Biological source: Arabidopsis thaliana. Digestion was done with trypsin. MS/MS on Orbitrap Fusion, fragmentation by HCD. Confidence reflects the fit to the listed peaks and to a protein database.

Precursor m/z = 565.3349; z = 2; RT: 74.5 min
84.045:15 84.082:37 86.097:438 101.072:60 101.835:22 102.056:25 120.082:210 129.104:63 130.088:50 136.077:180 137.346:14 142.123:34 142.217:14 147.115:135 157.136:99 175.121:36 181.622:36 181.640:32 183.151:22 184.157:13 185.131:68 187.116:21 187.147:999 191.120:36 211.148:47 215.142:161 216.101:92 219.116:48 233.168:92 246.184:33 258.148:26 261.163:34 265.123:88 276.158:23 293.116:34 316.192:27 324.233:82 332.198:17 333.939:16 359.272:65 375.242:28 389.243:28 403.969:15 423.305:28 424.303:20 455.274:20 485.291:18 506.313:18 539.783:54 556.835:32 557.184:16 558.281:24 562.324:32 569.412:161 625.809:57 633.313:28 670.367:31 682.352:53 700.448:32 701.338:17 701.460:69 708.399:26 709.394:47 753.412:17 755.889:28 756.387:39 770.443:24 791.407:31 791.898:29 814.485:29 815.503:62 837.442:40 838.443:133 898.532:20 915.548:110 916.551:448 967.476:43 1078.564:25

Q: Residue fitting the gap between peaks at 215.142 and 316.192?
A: They sit 101.050 apart, and that matches threonine (T) (residue mass 101.048).

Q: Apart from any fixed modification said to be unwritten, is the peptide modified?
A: Negative.

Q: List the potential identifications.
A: TITNMPILVK
Estimated confidence: 0.99
Other possibilities: none

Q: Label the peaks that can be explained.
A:
84.082 → K-17 immonium
86.097 → L/I immonium
129.104 → y1-18
130.088 → y1-17
147.115 → y1
183.151 → int(PI-28)
187.147 → a2
211.148 → int(PI)
215.142 → b2
216.101 → int(TN)
246.184 → y2
316.192 → b3
324.233 → int(PIL)
359.272 → y3
423.305 → int(PILV)
455.274 → int(MPIL)
506.313 → y9-17^2+
556.835 → precursor-17^2+
569.412 → y5
700.448 → y6
753.412 → b7-18
814.485 → y7
898.532 → y8-17
915.548 → y8